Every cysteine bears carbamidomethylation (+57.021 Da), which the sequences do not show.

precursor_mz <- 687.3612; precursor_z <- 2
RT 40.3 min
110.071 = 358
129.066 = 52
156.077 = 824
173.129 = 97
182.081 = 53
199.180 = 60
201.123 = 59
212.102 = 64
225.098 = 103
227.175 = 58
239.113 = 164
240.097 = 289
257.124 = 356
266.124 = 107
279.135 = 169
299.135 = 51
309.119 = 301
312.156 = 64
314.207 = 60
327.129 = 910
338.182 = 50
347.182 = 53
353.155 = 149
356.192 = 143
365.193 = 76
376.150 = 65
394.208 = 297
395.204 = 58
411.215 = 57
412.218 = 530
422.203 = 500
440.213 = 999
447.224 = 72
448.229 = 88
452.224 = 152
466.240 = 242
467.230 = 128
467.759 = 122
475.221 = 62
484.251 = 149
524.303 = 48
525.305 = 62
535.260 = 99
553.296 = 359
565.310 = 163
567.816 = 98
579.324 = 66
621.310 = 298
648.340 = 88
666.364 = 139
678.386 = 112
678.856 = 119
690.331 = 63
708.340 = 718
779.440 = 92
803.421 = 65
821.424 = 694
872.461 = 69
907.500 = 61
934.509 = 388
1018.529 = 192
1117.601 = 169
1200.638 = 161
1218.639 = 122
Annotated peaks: y1 = 156.077, y2 = 257.124, y3 = 356.192, y4 = 484.251, y5 = 621.310, y6 = 708.340, y7 = 821.424, y7^2 = 411.215, y8 = 934.509, y8^2 = 467.759, y9^2 = 524.303, y10^2 = 567.816, b2 = 240.097, b3 = 327.129, b4 = 440.213, b5 = 553.296, b9 = 1018.529, b10 = 1117.601, b11 = 1218.639, y2-18 = 239.113, y3-18 = 338.182, y4-18 = 466.240, y6-18 = 690.331, y7-18 = 803.421, b3-18 = 309.119, b4-18 = 422.203, b8-18 = 872.461, b11-18 = 1200.638, a2 = 212.102, a3 = 299.135, a4 = 412.218, a5 = 525.305, internal-SL-28 = 173.129, internal-LL-28 = 199.180, internal-SL = 201.123, internal-SH = 225.098, internal-LL = 227.175, internal-HQ = 266.124, internal-SLL = 314.207, internal-SHQ = 353.155, internal-HQV = 365.193, internal-SHQV = 452.224, immonium H = 110.071
Candidate peptides:
- [Gln->pyro-Glu]-QQSLLLSHQVTH (prob. 99%)
Modified residues: cyclisation to pyroglutamate on the N-terminus
Calculated monoisotopic mass: 1372.7099 Da
Error: -1.5 ppm
Bond coverage: 10 of 11
Protein match: Zinc finger protein 169 (ZNF169, Q14929)
Taxon: Homo sapiens

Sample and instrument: Sample source (organism): Homo sapiens. These are HCD spectra.